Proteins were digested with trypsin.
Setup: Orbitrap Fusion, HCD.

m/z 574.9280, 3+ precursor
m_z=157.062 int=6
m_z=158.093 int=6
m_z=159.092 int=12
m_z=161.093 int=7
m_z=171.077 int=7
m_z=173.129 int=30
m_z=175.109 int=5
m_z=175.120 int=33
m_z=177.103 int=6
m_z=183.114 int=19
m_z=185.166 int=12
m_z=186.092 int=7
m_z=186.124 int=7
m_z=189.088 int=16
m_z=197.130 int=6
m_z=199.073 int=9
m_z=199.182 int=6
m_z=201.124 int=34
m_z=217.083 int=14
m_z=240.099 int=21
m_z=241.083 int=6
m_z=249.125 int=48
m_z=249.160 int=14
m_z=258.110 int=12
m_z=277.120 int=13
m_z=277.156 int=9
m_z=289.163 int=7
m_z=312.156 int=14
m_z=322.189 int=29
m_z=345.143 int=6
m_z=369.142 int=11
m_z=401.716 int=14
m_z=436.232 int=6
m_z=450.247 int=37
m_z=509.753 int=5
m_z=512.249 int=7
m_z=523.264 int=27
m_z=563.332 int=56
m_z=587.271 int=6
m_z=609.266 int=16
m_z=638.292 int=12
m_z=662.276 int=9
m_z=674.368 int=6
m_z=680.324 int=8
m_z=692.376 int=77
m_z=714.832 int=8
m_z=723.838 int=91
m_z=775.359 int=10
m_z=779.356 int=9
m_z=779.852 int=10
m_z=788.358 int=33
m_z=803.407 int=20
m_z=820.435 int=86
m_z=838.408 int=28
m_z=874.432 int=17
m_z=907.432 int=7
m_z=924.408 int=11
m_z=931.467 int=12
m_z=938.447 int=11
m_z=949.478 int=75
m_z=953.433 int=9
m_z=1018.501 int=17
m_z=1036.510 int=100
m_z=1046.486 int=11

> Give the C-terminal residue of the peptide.
It is arginine (R).

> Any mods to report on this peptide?
Yes, the following: deamidation on N7.

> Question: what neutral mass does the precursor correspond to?
1721.762 Da, the result of (m/z minus 1.00728) times 3.

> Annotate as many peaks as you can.
158.093 [y1-NH3] | 175.120 [y1] | 249.125 [a2] | 277.120 [b2] | 289.163 [y3] | 436.232 [y4] | 523.264 [y5] | 638.292 [y6] | 680.324 [y12^2] | 714.832 [y13-H2O^2] | 723.838 [y13^2] | 779.356 [y14-H2O^2] | 779.852 [y14-NH3^2] | 788.358 [y14^2] | 838.408 [y8] | 953.433 [y9]

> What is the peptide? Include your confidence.
FESSYRN[+0.9840]SLDSFGGR
Est. probability: 98%
Alternative assignments: -

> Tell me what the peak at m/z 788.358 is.
The peak at m/z 788.358 is assigned to y14^2, which represents the last 14 residues (ESSYRNSLDSFGGR), charge 2+.